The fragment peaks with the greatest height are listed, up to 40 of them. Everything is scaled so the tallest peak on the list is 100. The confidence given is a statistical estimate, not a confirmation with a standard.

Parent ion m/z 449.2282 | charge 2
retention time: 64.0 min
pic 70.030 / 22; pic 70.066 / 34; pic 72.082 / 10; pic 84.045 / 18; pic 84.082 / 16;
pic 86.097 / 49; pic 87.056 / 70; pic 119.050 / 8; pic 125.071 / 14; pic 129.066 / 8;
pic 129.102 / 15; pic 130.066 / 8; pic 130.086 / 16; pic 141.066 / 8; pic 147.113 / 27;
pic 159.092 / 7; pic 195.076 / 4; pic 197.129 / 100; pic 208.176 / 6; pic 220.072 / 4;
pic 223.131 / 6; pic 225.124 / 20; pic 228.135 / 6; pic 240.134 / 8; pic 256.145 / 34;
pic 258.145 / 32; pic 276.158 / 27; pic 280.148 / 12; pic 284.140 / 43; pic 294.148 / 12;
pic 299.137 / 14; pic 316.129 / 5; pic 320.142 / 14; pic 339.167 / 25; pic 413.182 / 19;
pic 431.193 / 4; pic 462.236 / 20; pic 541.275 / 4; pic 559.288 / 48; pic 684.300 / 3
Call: [Gln->pyro-Glu]-QLNPWEK (prob. 99%)
Formula: C42H60N10O12
Monoisotopic mass: 896.4392 Da
Error: +2.9 ppm
Intensity explained: 81%
Cleavages seen: 5 of 6
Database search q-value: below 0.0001
From protein: ATP synthase complex subunit 8 (ATPase8, Q7HLH2)
Location: 47-53
Taxon: Felis catus
Neutral mass: 896.442 Da
Annotation: 70.066 [immonium P] | 84.045 [a1] | 84.082 [immonium K-17] | 86.097 [immonium L/I] | 87.056 [immonium N] | 129.102 [y1-18] | 130.086 [y1-17] | 147.113 [y1] | 159.092 [immonium W] | 197.129 [a2] | 225.124 [b2] | 228.135 [int. LN] | 256.145 [int. PW-28] | 258.145 [y2-18] | 276.158 [y2] | 280.148 [y4(2+)] | 284.140 [int. PW] | 316.129 [int. WE] | 339.167 [b3] | 413.182 [int. PWE] | 462.236 [y3] | 541.275 [y4-18] | 559.288 [y4]

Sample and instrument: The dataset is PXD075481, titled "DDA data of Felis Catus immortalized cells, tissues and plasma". The origin of the sample is Felis catus. The protein sample was treated with trypsin for digestion. Acquired on Q Exactive HF with HCD.